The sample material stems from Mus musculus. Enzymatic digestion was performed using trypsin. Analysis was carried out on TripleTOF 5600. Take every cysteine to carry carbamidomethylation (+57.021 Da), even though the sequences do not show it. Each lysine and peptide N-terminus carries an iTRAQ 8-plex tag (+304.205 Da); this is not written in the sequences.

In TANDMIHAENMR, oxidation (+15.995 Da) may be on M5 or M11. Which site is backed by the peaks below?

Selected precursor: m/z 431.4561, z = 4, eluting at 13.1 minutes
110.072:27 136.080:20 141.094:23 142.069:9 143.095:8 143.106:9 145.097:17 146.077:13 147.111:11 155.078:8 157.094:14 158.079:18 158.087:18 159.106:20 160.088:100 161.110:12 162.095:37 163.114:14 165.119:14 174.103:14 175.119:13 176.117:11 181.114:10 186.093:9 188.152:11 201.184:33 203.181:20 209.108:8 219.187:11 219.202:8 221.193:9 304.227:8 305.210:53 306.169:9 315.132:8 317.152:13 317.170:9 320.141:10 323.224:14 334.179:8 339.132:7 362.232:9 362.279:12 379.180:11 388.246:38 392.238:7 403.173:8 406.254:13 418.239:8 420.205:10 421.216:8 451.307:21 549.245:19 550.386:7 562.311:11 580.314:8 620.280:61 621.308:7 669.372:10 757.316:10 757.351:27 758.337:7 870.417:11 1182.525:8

TANDM[Oxidation]IHAENMR, modified at M5. Compatible with y4 at 549.245, y5 at 620.280 and y6 at 757.351: M5. Not compatible: M11.

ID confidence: confident
Annotation: y5 (620.280), y6 (757.351), H immonium (110.072), y4 (549.245), y1 (175.119), b1 (406.254), y6 2+ (379.180), y7 (870.417), y3 (420.205), y3-NH3 (403.173), y10-CH4SO (1182.525)